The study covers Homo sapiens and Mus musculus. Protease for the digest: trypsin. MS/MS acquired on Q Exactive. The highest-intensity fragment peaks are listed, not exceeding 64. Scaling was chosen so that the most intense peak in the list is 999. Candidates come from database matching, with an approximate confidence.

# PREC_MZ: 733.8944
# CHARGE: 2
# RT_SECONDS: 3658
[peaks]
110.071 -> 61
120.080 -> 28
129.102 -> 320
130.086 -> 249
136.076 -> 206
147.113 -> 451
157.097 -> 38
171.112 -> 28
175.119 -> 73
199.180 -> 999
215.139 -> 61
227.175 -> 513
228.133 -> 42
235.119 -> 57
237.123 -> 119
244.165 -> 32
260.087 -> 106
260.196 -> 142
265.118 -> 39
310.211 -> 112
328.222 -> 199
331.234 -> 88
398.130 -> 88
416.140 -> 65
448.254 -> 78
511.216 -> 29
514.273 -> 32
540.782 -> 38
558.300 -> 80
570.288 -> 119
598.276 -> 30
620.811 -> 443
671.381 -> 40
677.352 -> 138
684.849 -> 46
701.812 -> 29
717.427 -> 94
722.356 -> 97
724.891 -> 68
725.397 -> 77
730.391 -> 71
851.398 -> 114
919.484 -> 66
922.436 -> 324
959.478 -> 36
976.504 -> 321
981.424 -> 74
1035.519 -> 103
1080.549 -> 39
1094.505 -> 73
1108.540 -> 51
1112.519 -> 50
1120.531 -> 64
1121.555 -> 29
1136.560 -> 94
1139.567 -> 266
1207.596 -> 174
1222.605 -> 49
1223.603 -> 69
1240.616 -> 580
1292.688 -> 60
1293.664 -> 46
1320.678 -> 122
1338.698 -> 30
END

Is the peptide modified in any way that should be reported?
Nope.

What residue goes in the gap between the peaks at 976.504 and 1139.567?
The gap equals 163.063 and corresponds to tyrosine (Y), which has a residue mass of 163.063.

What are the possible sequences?
LITYGSDRTEALK
Confidence: 99%

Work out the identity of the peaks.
[(199.180, "a2"), (1240.616, "y11"), (227.175, "b2"), (147.113, "y1"), (620.811, "y11++"), (976.504, "y9"), (129.102, "y1-H2O"), (1139.567, "y10"), (130.086, "y1-NH3"), (136.076, "Imm-Y"), (328.222, "b3"), (1207.596, "b11"), (260.196, "y2"), (677.352, "y12++"), (1320.678, "b12"), (237.123, "int TY-CO"), (570.288, "y10++"), (310.211, "b3-H2O"), (260.087, "int GSD"), (1136.560, "b10"), (717.427, "y6"), (331.234, "y3"), (725.397, "precursor-H2O++ 13C"), (1223.603, "y11-H2O 13C"), (724.891, "precursor-H2O++"), (919.484, "y8"), (215.139, "int IT"), (1292.688, "a12"), (1222.605, "y11-H2O"), (265.118, "int TY"), (959.478, "y9-NH3"), (1121.555, "y10-H2O")]